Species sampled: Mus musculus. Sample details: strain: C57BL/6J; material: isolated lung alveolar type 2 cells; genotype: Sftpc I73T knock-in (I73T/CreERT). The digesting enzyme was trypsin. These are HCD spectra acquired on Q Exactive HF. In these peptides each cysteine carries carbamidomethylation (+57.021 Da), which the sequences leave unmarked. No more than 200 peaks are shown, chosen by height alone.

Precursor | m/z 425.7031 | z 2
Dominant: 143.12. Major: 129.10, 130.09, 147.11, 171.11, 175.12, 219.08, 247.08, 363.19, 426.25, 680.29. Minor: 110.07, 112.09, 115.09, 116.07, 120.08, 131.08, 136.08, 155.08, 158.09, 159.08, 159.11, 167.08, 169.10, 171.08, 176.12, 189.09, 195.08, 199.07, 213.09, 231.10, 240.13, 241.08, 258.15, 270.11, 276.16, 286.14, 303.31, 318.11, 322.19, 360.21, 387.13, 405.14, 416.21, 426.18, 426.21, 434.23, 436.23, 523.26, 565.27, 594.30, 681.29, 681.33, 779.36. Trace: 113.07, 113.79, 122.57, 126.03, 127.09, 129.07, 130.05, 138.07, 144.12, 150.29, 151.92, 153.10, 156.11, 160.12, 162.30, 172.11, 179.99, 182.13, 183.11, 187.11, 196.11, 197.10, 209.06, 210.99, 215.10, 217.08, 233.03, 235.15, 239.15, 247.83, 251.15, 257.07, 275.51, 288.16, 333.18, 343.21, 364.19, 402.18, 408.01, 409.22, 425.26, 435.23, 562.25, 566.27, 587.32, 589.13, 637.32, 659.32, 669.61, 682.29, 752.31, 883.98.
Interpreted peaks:
147.11 → y1 +K
276.16 → y2 +E
363.19 → y3 +S
434.23 → y4 +A
565.27 → y5 +M
680.29 → y6 +D
779.36 → y7 +V
171.11 → b2 +AV
286.14 → b3 +D
129.10 → y1-18
130.09 → y1-17
416.21 → y4-18
153.10 → b2-18
143.12 → a2
258.15 → a3
318.11 → int. DMA
405.14 → int. DMAS
144.12 → a2+i
364.19 → y3+i
435.23 → y4+i
566.27 → y5+i
681.29 → y6+i
Suggested sequence: AVDMASEK - 99%
Modifications: none
Precursor error: +1.7 ppm
Matched intensity: 44%
Backbone bonds with an ion: 7 of 7
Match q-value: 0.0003
Protein's organism: Mus musculus